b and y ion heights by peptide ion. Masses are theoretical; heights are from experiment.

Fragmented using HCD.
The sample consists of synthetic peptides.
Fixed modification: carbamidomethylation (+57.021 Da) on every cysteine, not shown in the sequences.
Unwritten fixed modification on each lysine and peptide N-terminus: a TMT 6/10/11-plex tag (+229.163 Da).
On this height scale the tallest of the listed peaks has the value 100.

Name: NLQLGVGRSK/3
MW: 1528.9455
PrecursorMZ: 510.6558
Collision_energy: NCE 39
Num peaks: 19
310.208 4 y3^2+
338.719 8 y4^2+
344.213 46 b1
376.276 35 y1
416.764 19 y6^2+
457.297 44 b2
463.308 75 y2
473.306 21 y7^2+
534.330 31 b8^2+
537.335 23 y8^2+
577.846 10 b9^2+
585.356 100 b3
593.877 48 y9^2+
676.430 8 y4
698.440 27 b4
755.461 67 b5
832.520 12 y6
854.530 10 b6
945.604 4 y7

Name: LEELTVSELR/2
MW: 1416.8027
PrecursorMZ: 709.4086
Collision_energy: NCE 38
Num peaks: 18
175.119 66 y1
288.203 100 y2
343.254 30 b1
417.246 4 y3
472.297 25 b2
504.278 8 y4
601.339 35 b3
603.346 5 y5
704.394 10 y6
714.424 31 b4
815.471 31 b5
817.478 14 y7
914.540 12 b6
946.520 14 y8
1001.572 12 b7
1075.563 16 y9
1130.614 12 b8
1243.698 7 b9

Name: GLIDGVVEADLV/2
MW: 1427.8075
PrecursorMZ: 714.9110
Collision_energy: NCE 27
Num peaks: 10
231.170 18 y2
513.360 8 b3
546.277 3 y5
628.387 8 b4
685.408 12 b5
784.477 100 b6
883.545 61 b7
1012.588 14 b8
1083.625 10 b9
1198.652 50 b10

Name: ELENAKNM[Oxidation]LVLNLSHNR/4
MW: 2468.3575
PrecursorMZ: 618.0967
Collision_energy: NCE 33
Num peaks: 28
175.119 8 y1
213.614 6 y3^2+
257.130 8 y4^2+
289.162 8 y2
313.672 8 y5^2+
359.213 6 b1
370.694 17 y6^2+
426.221 25 y3
427.236 28 y7^2+
472.297 14 b2
476.770 6 y8^2+
513.253 83 y4
572.342 72 b6^2+
601.339 17 b3
626.337 42 y5
629.364 72 b7^2+
702.881 100 b8^2+
704.391 6 y16^3+
715.382 14 b4
740.380 86 y6
759.424 86 b9^2+
786.419 6 b5
808.958 47 b10^2+
853.464 89 y7
865.500 8 b11^2+
922.521 14 b12^2+
952.532 19 y8
1065.616 3 y9

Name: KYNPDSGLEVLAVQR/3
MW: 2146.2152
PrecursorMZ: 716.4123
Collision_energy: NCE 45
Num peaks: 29
175.119 88 y1
294.218 32 b1^2+
303.178 16 y2
375.749 23 b2^2+
402.246 11 y3
432.771 66 b3^2+
473.283 29 y4
481.297 13 b4^2+
538.811 100 b5^2+
582.327 28 b6^2+
586.367 28 y5
587.428 25 b1
610.837 89 b7^2+
667.379 44 b8^2+
685.436 35 y6
731.901 62 b9^2+
750.491 7 b2
781.435 5 b10^2+
814.478 25 y7
864.534 22 b3
927.562 7 y8
984.584 14 y9
1071.616 47 y10
1076.614 7 b5
1186.643 7 y11
1220.668 7 b7
1283.695 19 y12
1397.738 2 y13
1560.802 4 y14

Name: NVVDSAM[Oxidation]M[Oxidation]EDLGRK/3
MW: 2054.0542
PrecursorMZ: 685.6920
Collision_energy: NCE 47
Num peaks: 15
266.692 2 y2^2+
295.203 5 y3^2+
344.213 100 b1
351.745 72 y4^2+
376.276 52 y1
409.258 9 y5^2+
443.282 67 b2
473.780 5 y6^2+
542.350 21 b3
589.398 3 y3
657.377 46 b4
702.482 12 y4
744.409 17 b5
815.446 9 b6
946.552 2 y6